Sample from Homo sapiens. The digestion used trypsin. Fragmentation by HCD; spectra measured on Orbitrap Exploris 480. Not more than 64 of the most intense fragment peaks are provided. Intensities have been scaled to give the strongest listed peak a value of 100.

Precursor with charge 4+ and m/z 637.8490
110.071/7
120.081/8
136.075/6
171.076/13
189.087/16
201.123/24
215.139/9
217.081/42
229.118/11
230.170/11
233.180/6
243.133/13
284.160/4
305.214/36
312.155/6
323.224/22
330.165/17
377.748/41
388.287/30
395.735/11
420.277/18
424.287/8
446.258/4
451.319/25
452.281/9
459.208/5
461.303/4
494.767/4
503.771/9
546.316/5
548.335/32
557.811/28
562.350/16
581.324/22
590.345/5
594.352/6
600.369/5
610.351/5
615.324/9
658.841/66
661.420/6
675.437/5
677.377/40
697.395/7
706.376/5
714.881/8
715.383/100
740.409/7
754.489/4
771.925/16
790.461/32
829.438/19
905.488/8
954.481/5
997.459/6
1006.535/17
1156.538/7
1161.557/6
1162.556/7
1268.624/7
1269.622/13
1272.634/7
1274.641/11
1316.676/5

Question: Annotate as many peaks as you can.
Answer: imm(F) at 120.08, a2 at 189.09, int. IS at 201.12, int. LE-CO at 215.14, b2 at 217.08, int. DL at 229.12, int. LE at 243.13, intact tag at 305.21, b3-H2O at 312.16, b3 at 330.17, y3++ at 377.75, b5++ at 446.26, y1 at 451.32, b4 at 459.21, b6-H2O++ at 494.77, b6++ at 503.77, int. K[+304.2071]D at 548.34, y7++ at 557.81, int. EK[+304.2071] at 562.35, y8++ at 615.32, y9++ at 658.84, int. K[+304.2071]DI at 661.42, int. LEK[+304.2071] at 675.44, int. EK[+304.2071]D at 677.38, y13+++ at 697.40, y10-H2O++ at 706.38, y10++ at 715.38, y14+++ at 740.41, y3 at 754.49, y11++ at 771.93, int. DLEK[+304.2071] at 790.46, y12++ at 829.44, b6 at 1006.54, y9 at 1316.68

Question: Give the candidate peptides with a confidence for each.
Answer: TDLEK[+304.2071]DIISDTSGDFRK[+304.2071]
P(correct): 99%

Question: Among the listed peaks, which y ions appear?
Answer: y1, y3, y7, y8, y9, y10, y11, y12, y13 and y14.